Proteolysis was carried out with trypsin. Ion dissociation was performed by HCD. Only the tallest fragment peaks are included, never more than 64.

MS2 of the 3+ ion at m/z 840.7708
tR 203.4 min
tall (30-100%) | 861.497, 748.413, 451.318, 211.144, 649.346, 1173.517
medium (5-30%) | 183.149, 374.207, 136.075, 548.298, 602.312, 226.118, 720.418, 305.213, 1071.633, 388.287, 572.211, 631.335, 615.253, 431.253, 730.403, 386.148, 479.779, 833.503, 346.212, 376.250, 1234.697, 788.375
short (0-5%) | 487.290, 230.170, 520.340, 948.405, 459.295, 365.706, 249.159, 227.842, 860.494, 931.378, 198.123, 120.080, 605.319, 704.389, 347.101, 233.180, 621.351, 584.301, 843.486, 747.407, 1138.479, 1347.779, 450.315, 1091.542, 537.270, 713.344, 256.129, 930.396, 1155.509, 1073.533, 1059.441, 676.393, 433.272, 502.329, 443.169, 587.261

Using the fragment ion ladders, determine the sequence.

The precursor has m/z 840.7708 and charge 3+, which gives a neutral mass of 2519.291 Da.

In the y series, reading runs from the C-terminus and begins at water plus a proton (19.018):
y1 451.318: +432.300 = K(+304.21)
y2 602.312: +150.994 = C(+47.98)
y? 788.375: +186.063 = maybe W, or A + D, or E + G; order not shown
y? 948.405: +160.030 = C(+57.02)
y? 1173.517: +225.112 = maybe P + Q; order not shown
The last y ion falls 1346.78 short of MH+, which corresponds to unidentified residues

Start at 1.007 (a proton) and follow the b series from the N-terminus:
b1 376.250: +375.243 = A with the terminal +304.21
b2 433.272: +57.022 = G
b3 548.298: +115.026 = D
b4 649.346: +101.048 = T
b5 748.413: +99.067 = V
b6 861.497: +113.084 = L/I
b8 1071.633: +210.136 = maybe L/I + P; order not shown
b9 1234.697: +163.064 = Y
b10 1347.779: +113.082 = L/I

Putting the steps together: [TMTpro]-AGDTVL[210.136 Da]YL[225.112 Da]C[Carbamidomethyl][186.063 Da]C[Trioxidation]K[TMTpro]. This is not a full sequence. L = Leu or Ile.

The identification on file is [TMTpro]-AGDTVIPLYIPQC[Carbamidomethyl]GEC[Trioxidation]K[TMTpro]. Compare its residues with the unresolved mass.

- PL: calculated 210.137, observed 210.136
- PQ: calculated 225.111, observed 225.112
- GE: calculated 186.064, observed 186.063
Its calculated mass is 2519.290 Da, and the precursor gives 2519.291.

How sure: 90%
Matched peaks:
451.318 y1
602.312 y2
788.375 y4
948.405 y5
1173.517 y7
587.261 y7^2
376.250 b1
433.272 b2
548.298 b3
649.346 b4
748.413 b5
861.497 b6
1071.633 b8
1234.697 b9
1347.779 b10
584.301 y2-H2O
713.344 y3-H2O
930.396 y5-H2O
931.378 y5-NH3
1059.441 y6-NH3
1155.509 y7-H2O
631.335 b4-H2O
730.403 b5-H2O
843.486 b6-H2O
621.351 a4
720.418 a5
833.503 a6
183.149 int(IP-CO)
198.123 int(PQ-CO)
211.144 int(IP)
226.118 int(PQ)
347.101 int(C[Carbamidomethyl]GE)
374.207 int(PLY)
386.148 int(PQC[Carbamidomethyl])
443.169 int(PQC[Carbamidomethyl]G)
487.290 int(IPLY)
572.211 int(PQC[Carbamidomethyl]GE)
136.075 imm. Y
305.213 whole tag